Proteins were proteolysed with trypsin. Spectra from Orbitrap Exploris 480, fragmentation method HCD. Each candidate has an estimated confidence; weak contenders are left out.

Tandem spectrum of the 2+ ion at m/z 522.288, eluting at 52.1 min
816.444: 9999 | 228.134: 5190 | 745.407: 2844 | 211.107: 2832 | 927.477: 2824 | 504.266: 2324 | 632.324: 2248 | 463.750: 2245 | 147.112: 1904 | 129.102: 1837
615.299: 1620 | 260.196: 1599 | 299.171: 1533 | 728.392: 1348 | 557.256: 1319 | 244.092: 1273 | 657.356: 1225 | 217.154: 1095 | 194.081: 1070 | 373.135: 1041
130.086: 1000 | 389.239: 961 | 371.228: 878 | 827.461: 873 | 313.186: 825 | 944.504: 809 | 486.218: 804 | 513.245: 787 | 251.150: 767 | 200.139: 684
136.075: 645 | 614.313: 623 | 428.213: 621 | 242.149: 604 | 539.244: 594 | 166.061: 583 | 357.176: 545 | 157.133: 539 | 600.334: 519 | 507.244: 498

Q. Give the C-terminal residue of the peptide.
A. K, lysine.

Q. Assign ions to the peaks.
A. 129.102 = y1-18, 130.086 = y1-17, 147.112 = y1, 200.139 = a2, 211.107 = b2-17, 228.134 = b2, 242.149 = int LQ, 244.092 = int QD, 260.196 = y2, 299.171 = b3, 313.186 = int QAL, 357.176 = int LQD, 371.228 = y3-18, 373.135 = int QDE, 389.239 = y3, 428.213 = int ALQD, 463.750 = y8-18^2+, 486.218 = int LQDE, 504.266 = y4, 614.313 = y5-18, 615.299 = y5-17, 632.324 = y5, 745.407 = y6, 816.444 = y7, 927.477 = y8-17, 944.504 = y8

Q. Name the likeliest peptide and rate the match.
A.
1) VQALQDELK (firm)